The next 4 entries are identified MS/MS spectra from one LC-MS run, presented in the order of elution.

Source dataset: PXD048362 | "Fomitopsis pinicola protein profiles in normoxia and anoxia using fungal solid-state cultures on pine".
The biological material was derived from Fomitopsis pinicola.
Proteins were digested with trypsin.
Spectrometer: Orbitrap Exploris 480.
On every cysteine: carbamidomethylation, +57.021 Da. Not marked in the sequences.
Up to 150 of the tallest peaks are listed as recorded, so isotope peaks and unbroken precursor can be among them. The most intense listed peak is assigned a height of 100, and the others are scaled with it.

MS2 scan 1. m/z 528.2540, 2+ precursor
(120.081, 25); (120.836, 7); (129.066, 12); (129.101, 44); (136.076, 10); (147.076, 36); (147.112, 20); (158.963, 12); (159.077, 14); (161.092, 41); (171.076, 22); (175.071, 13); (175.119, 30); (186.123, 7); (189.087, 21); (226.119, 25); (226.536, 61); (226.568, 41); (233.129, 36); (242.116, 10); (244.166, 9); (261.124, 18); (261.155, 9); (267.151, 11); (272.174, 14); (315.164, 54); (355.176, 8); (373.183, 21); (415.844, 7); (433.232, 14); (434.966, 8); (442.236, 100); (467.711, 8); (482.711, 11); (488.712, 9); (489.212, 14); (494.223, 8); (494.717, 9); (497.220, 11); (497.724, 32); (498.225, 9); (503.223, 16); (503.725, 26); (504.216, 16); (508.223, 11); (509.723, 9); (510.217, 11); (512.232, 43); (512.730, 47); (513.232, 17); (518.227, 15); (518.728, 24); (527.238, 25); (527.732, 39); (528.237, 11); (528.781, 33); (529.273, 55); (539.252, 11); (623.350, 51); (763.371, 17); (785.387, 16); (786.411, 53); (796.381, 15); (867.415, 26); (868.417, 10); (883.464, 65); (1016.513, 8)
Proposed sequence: TSAGSIDYNK
Posterior probability: 0.90
Explained intensity: 15%
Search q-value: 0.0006
Source protein: Uncharacterized protein (FOMPIDRAFT_1051110, S8FKN9)
Precursor neutral mass: 1054.493 Da
Annotated peaks: 129.101: y1-18, 136.076: imm Y, 147.112: y1, 161.092: a2, 171.076: b2-18, 189.087: b2, 242.116: b3-18, 261.155: y2, 539.252: y4, 796.381: y7, 867.415: y8, 868.417: y8 M+1

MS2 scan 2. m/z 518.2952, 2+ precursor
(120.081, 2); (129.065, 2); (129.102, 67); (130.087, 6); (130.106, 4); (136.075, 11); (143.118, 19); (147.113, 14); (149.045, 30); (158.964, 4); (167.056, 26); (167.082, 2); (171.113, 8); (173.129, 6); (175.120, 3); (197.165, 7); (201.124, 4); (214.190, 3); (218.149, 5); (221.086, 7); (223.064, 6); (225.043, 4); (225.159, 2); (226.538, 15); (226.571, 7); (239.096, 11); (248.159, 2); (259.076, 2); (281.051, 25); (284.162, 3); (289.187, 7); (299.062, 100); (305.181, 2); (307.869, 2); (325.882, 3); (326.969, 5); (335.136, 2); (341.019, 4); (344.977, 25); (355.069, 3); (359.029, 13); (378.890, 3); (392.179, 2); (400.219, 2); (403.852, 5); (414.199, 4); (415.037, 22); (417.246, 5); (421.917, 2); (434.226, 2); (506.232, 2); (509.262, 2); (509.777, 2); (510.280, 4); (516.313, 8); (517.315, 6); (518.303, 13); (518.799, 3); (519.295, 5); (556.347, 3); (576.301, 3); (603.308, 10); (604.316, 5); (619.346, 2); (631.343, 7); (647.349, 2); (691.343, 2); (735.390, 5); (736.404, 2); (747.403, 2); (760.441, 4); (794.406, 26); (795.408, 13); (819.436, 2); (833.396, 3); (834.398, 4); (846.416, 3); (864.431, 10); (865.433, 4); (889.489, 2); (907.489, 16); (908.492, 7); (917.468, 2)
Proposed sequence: KLYDVQAAK
Posterior probability: 0.99
Explained intensity: 30%
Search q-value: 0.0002
Precursor neutral mass: 1034.576 Da
Annotated peaks: 129.102: y1-18, 130.087: y1-17, 130.106: y1-18 M+1, 136.075: imm Y, 147.113: y1, 201.124: y2-17, 214.190: a2, 218.149: y2, 225.159: b2-17, 289.187: y3, 400.219: y4-17, 417.246: y4, 509.777: parent-17^2+, 516.313: y5, 619.346: b5, 631.343: y6, 747.403: b6, 794.406: y7, 795.408: y7 M+1, 907.489: y8, 908.492: y8 M+1

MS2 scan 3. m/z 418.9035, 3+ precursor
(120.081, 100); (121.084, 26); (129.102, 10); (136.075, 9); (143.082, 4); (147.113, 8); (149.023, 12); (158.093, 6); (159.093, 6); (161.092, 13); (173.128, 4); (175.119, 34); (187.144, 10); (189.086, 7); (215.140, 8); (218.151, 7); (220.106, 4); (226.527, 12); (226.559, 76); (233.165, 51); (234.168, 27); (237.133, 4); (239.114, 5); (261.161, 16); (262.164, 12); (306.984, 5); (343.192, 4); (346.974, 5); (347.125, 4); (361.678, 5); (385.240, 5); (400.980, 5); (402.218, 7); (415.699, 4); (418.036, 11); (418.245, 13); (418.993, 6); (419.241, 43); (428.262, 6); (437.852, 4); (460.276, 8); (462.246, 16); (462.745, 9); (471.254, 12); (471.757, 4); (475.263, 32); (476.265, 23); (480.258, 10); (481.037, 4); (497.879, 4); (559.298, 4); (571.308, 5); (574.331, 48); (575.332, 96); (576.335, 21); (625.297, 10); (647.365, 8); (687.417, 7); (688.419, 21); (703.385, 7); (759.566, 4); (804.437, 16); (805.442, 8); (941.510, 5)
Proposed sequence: ITVHTQFGPVR
Posterior probability: 0.99
Explained intensity: 41%
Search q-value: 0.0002
Source protein: Carboxylic ester hydrolase (FOMPIDRAFT_1131047, S8DU50)
Precursor neutral mass: 1253.689 Da
Annotated peaks: 120.081: imm F, 121.084: imm F M+1, 158.093: y1-17, 175.119: y1, 187.144: a2, 215.140: b2, 237.133: int VH, 239.114: int HT, 428.262: y4, 462.246: y8-18^2+, 462.745: y8-18^2+ M+1, 471.254: y8^2+, 471.757: y8^2+ M+1, 571.308: y10^2+, 575.332: y5, 576.335: y5 M+1, 703.385: y6, 804.437: y7, 805.442: y7 M+1, 941.510: y8

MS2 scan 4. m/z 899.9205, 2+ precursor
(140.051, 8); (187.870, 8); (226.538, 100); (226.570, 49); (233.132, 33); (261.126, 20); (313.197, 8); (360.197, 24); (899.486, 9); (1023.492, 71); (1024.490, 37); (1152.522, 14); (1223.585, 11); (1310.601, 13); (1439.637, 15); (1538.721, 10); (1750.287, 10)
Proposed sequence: M[+15.9949]IVESAEPGSPAFEYR
Posterior probability: 0.90
Explained intensity: 56%
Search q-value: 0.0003
Source protein: leucine--tRNA ligase (FOMPIDRAFT_1054942, S8EYC5)
Precursor neutral mass: 1797.826 Da
Annotated peaks: 233.132: a2, 261.126: b2, 360.197: b3, 1023.492: y9, 1024.490: y9 M+1, 1152.522: y10, 1223.585: y11, 1310.601: y12, 1439.637: y13, 1538.721: y14